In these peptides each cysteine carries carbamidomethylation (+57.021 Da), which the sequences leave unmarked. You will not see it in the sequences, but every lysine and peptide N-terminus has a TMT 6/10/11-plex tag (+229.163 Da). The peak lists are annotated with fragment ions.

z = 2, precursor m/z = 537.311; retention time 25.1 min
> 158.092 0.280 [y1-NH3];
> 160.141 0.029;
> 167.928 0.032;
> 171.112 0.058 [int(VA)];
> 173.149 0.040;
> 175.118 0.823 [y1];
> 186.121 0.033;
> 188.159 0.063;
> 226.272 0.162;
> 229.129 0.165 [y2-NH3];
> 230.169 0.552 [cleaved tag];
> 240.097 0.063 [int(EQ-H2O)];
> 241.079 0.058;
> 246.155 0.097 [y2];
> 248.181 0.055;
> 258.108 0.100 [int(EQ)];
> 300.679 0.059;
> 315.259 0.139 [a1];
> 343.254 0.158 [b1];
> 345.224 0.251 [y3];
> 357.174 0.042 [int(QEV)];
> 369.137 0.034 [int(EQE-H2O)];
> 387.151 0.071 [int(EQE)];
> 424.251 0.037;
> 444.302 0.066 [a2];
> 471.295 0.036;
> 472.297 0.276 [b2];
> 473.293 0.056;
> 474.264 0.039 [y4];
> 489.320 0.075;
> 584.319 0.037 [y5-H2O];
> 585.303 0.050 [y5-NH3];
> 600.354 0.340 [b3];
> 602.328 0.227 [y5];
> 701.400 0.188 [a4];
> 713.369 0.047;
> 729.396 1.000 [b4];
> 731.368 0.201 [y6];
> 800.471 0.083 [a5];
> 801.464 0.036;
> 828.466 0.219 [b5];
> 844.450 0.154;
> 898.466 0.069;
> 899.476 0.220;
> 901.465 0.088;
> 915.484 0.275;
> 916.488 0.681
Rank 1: LEQEVAR
How sure: near certain, 99%
Formula: C43[13C]4H81N12[15N]O15
Calculated mass: 1072.6080 Da
Intensity explained: 71%
Backbone bonds with an ion: 6 of 6
Stretches of unproven order: none

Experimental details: Sample species: Homo sapiens. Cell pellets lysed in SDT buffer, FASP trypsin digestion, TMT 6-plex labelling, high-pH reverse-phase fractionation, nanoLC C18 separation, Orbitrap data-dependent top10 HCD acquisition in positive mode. Experimental condition: strain: SaOS-2; material: osteosarcoma cells; tmt mix: MST4 overexpression and empty vector control, three replicates each. Digest: trypsin. Fragment spectra were generated by HCD and measured on Orbitrap Fusion.